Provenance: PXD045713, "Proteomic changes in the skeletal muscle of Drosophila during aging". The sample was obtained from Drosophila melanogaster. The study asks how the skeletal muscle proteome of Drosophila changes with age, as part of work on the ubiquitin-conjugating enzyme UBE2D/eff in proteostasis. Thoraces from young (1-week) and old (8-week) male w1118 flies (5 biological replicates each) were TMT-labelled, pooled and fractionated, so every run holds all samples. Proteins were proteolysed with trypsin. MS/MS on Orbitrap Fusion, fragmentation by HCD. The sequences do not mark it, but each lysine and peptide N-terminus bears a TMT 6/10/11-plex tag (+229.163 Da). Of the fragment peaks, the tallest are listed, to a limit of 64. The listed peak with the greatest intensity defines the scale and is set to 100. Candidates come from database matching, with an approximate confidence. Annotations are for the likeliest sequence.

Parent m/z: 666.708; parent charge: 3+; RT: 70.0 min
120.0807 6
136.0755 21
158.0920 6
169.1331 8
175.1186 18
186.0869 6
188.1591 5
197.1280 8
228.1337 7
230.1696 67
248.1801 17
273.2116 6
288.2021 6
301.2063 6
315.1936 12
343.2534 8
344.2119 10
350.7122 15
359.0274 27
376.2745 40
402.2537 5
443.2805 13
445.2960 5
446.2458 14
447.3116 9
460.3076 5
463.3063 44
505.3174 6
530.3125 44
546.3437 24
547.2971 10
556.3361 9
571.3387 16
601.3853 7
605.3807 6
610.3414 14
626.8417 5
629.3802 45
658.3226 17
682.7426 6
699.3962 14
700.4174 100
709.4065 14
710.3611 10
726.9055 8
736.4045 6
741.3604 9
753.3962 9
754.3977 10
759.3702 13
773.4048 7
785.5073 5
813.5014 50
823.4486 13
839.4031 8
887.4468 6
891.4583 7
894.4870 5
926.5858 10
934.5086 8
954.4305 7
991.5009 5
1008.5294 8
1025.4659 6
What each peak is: 376.2745: y1 +K | 463.3063: y2 +S | 610.3414: y3 +M[Oxidation] | 773.4048: y4 +Y | 887.4468: y5 +N | 301.2063: b1 +A | 402.2537: b2 +T | 530.3125: b3 +Q | 629.3802: b4 +V | 700.4174: b5 +A | 813.5014: b6 +I | 926.5858: b7 +L | 445.2960: y2-H2O | 546.3437: y3-CH4SO | 709.4065: y4-CH4SO | 823.4486: y5-CH4SO | 894.4870: y6-CH4SO | 1008.5294: y7-CH4SO | 273.2116: a1 | 601.3853: a4 | 785.5073: a6 | 158.0920: int. NA-CO | 186.0869: int. NA | 228.1337: int. QV | 136.0755: imm. Y | 230.1696: whole tag
Candidates:
* ATQVAILNANYM[Oxidation]SK 0.99
Monoisotopic mass: 1997.1021 Da; Matched intensity: 60%; Cleavages seen: 12 of 13; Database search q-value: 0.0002; Protein: Glycine cleavage system P protein (Gldc, Q9VH09); Protein positions: 804-817; Order taken from the database: N8-A9
Likely also present: TDPDTLTADEYGPFAR [z=3] - 175.1186: y1 | 446.2458: b2 | 547.2971: y5 | 658.3226: b4 | 710.3611: y6 | 759.3702: b5 | 839.4031: y7 | 954.4305: y8 | 1025.4659: y9